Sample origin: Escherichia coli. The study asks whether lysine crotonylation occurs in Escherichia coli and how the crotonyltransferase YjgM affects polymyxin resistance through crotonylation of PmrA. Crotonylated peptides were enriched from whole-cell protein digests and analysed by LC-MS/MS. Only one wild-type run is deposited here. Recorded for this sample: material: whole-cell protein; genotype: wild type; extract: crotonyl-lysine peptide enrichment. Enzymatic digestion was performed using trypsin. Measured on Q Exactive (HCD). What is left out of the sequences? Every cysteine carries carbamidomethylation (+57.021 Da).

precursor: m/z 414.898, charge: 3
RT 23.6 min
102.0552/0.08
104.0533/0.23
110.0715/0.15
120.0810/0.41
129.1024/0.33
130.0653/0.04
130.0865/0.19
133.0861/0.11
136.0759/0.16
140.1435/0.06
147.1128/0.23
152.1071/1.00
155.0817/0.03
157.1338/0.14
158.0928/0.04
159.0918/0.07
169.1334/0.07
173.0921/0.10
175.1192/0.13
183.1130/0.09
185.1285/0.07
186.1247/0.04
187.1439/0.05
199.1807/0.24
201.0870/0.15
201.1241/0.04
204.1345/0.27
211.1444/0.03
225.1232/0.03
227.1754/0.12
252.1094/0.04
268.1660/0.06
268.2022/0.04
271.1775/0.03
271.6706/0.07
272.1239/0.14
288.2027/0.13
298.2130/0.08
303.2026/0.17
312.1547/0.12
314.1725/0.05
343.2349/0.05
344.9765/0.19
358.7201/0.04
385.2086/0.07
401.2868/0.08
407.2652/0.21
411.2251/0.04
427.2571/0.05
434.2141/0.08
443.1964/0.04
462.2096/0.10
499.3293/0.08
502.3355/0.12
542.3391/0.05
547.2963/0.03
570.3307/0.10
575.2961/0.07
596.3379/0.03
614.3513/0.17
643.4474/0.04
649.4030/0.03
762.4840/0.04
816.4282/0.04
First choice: LIAEAMDK[Crotonyl]VGK (99%)
Organism: Escherichia coli
Interpreted peaks: 152.1071 = y3²⁺ | 129.1024 = y1-H2O | 204.1345 = y2 | 199.1807 = a2 | 147.1128 = y1 | 104.0533 = Imm-M | 130.0865 = y1-NH3 | 614.3513 = y5 | 303.2026 = y3 | 272.1239 = internal AEA | 227.1754 = b2 | 102.0552 = Imm-E | 298.2130 = b3 | 499.3293 = y4 | 385.2086 = internal IAEA | 314.1725 = internal IAE | 427.2571 = b4 | 186.1247 = y2-H2O | 411.2251 = internal DK[Crotonyl]V | 816.4282 = y7 | 443.1964 = internal MDK[Crotonyl] | 596.3379 = y5-H2O